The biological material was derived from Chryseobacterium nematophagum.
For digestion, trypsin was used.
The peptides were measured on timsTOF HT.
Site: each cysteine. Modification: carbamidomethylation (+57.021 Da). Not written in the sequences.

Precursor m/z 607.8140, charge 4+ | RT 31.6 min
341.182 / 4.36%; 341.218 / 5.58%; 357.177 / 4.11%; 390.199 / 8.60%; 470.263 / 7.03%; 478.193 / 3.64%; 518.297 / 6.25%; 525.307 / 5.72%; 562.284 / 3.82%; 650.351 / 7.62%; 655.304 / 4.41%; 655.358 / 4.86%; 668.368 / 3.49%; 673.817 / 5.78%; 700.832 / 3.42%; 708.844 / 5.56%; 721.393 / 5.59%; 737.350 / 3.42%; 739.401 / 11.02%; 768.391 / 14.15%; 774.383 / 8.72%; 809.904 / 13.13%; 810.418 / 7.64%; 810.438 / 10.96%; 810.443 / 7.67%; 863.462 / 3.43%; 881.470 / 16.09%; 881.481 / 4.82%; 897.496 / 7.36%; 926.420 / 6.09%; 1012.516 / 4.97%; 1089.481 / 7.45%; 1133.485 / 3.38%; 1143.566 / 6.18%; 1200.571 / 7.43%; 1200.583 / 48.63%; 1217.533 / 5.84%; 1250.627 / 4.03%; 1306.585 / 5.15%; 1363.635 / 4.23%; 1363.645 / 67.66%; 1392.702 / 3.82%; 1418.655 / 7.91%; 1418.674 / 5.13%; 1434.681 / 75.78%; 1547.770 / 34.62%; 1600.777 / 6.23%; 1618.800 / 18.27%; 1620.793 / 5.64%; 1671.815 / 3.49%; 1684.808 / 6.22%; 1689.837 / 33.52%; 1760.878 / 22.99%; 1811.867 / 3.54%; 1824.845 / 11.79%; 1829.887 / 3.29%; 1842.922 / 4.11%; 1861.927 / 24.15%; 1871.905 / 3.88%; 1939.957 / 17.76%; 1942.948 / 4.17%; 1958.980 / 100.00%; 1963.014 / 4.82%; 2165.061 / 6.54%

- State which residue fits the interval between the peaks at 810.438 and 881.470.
  A residue mass of 71.037, that of alanine (A), matches the observed gap of 71.032.

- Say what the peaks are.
  int PTAA 341.182; b3 341.218; int INE 357.177; y3 390.199; b4 470.263; y4 518.297; int PTAAAL 525.307; b6-H2O 650.351; y5 655.358; b6 668.368; y11-NH3++ 673.817; y12-H2O++ 708.844; b7-H2O 721.393; b7 739.401; y13++ 774.383; y14++ 809.904; b8 810.438; b9-H2O 863.462; b9 881.470; y7 897.496; y8 1012.516; y9 1143.566; y10 1200.583; y11 1363.645; y12 1434.681; y13 1547.770; y14-H2O 1600.777; y14 1618.800; y15-H2O 1671.815; y15 1689.837; y16 1760.878; y17 1861.927; y18 1958.980

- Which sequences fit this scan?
  IINEPTAAALAYGMDKNHKDQK
Conf.: near certain

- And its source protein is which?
  Chaperone protein DnaK (dnaK, A0A3M7LBM4), residues 166 to 187.

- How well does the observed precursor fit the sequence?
  From the calculated m/z, 607.8127, an error of +2.2 ppm follows.